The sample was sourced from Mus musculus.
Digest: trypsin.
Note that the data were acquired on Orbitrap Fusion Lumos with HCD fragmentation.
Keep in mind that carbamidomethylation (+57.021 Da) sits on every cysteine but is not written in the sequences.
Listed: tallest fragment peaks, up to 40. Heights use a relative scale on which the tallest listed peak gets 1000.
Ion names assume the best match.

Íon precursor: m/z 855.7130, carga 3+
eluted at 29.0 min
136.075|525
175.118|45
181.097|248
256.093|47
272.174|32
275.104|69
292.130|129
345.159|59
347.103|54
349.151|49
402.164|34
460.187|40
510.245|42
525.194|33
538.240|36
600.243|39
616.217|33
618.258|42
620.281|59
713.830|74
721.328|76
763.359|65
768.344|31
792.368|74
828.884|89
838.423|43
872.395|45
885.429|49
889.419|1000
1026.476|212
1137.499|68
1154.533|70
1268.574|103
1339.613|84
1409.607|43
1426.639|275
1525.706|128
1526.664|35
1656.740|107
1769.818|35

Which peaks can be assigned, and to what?
imm Y = 136.08, y1 = 175.12, y2 = 272.17, b2-NH3 = 275.10, b2 = 292.13, internal CAL = 345.16, internal DCA = 347.10, b3 = 349.15, internal QGTD = 402.16, internal DCAL = 460.19, internal PATTCS = 618.26, y5 = 620.28, y13++ = 713.83, y6 = 721.33, y14++ = 763.36, y7 = 792.37, y15++ = 828.88, y8-NH3 = 872.40, y16++ = 885.43, y8 = 889.42, y9 = 1026.48, y21++ = 1137.50, y10 = 1154.53, y11 = 1268.57, y12 = 1339.61, y13-NH3 = 1409.61, y13 = 1426.64, y14 = 1525.71, y15 = 1656.74, y16 = 1769.82

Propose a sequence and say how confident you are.
YQGTDCALMVSANQHPATTCSPR (0.99)

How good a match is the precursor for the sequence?
The deviation from the calculated m/z of 855.7142 is -1.3 ppm.

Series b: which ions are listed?
b2 and b3.

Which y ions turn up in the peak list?
y1, y2, y5, y6, y7, y8, y9, y10, y11, y12, y13, y14, y15, y16 and y21.

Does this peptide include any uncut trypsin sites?
The peptide contains none.